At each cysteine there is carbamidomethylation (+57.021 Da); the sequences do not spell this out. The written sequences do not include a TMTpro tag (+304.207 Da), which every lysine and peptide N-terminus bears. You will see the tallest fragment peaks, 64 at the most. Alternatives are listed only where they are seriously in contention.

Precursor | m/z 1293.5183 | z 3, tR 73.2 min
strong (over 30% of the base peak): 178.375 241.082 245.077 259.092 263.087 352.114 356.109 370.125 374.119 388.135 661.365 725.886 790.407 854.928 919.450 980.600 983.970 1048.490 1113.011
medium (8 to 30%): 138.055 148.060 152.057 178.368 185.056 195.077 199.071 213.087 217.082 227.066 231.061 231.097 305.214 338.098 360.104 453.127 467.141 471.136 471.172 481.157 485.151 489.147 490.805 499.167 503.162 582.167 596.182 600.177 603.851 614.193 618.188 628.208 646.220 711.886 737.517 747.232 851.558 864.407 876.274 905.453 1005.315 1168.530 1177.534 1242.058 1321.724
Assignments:
  148.060 y(1)+ +E
  263.087 y(2)+ +D
  737.517 b(1)+ +K
  851.558 b(2)+ +N
  980.600 b(3)+ +E
  490.805 b(3)++
  603.851 b(5)++ +PE
  1321.724 b(6)+ +D
  661.365 b(6)++
  725.886 b(7)++ +E
  790.407 b(8)++ +E
  854.928 b(9)++ +E
  919.450 b(10)++ +E
  983.970 b(11)++ +E
  1048.490 b(12)++ +E
  1113.011 b(13)++ +E
  1177.534 b(14)++ +E
  1242.058 b(15)++ +E
  245.077 y(2)-H2O+
  374.119 y(3)-H2O+
  503.162 y(4)-H2O+
  1005.315 y(8)-H2O+
  1168.530 b(14)-H2O++
  231.061 int. DD
  231.097 int. EE-CO
  241.082 int. EE-H2O
  259.092 int. EE
  360.104 int. EDD
  370.125 int. EEE-H2O
  388.135 int. EEE
  471.172 int. EPED
  489.147 int. EEDD
  305.214 cleaved tag
First choice: KNEPEDEEEEEEEEEEEDDEEEEEDE - 0.99
PTMs: only the fixed ones
Theoretical neutral mass: 3877.5326 Da
Precursor error: +0.1 ppm
Matched intensity: 67%
Cleavages seen: 16 of 25
From protein: High mobility group protein B2 (Hmgb2, P30681)
Position in protein: 184-209
Precursor neutral mass: 3877.533 Da
Stretches of unproven order: P4-E5, E16-E24

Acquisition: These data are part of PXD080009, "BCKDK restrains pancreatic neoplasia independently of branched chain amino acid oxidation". Species sampled: Mus musculus. Conditions of this sample: material: pancreas tissue; extract: phosphopeptide enrichment (Fe-NTA). Protease for the digest: trypsin. Fragmentation: HCD; instrument: Orbitrap Fusion Lumos.